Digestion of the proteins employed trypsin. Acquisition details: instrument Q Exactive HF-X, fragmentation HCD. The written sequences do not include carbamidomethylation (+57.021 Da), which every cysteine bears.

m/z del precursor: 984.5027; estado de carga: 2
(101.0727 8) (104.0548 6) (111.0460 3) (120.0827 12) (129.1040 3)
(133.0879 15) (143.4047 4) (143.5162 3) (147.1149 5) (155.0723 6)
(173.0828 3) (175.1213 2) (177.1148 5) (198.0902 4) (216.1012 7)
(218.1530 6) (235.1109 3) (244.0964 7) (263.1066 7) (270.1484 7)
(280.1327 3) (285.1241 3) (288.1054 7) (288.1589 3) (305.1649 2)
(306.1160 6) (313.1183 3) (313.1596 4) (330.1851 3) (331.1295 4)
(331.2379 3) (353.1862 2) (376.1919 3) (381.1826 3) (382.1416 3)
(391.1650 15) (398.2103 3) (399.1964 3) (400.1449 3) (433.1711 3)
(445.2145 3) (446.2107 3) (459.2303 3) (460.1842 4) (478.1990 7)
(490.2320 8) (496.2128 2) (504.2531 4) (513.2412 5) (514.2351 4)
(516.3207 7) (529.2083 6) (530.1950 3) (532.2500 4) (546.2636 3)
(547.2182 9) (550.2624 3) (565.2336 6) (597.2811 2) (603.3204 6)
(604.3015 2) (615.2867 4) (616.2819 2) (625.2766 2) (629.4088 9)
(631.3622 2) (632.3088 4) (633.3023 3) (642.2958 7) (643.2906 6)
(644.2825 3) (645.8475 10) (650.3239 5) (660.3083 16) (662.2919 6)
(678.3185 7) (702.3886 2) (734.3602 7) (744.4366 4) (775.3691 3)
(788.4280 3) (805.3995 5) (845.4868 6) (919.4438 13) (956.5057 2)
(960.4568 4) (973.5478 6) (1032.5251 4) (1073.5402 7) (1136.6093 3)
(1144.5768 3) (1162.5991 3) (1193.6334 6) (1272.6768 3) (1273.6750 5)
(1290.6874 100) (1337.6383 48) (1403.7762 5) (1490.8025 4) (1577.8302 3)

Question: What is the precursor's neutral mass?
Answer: In daltons, 1966.991, from (m/z − 1.00728) × 2.

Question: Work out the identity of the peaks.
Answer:
imm. Q 101.07
imm. F 120.08
y1-H2O 129.10
y1 147.11
int. QS-H2O 198.09
int. QS 216.10
y2 218.15
a2 235.11
int. DQ 244.10
b2 263.11
int. SSL-H2O 270.15
int. SSL 288.16
int. DQS-H2O 313.12
int. DQS 331.13
y3 331.24
b3 391.17
int. PGYQ 446.21
b4-H2O 460.18
b4 478.20
y5 516.32
b5-H2O 547.22
b5 565.23
y6 629.41
y12++ 645.85
a6 650.32
b6-H2O 660.31
int. PGYQTD 662.29
b6 678.32
y13++ 702.39
y7 744.44
b7 775.37
y8 845.49
y9 973.55
y10 1136.61
y11 1193.63
y12-H2O 1272.68
y12-NH3 1273.68
y12 1290.69
y13 1403.78
y14 1490.80
y15 1577.83

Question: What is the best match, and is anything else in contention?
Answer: FDQSSLPGYQTDLGQIAK 99%

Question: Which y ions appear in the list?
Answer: y1, y2, y3, y5, y6, y7, y8, y9, y10, y11, y12, y13, y14 and y15.

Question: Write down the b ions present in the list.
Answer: b2, b3, b4, b5, b6 and b7.

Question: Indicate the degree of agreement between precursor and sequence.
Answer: The mass error is +13.8 ppm, as the calculated m/z is 984.4891.

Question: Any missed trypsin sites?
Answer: Missed cleavages: none.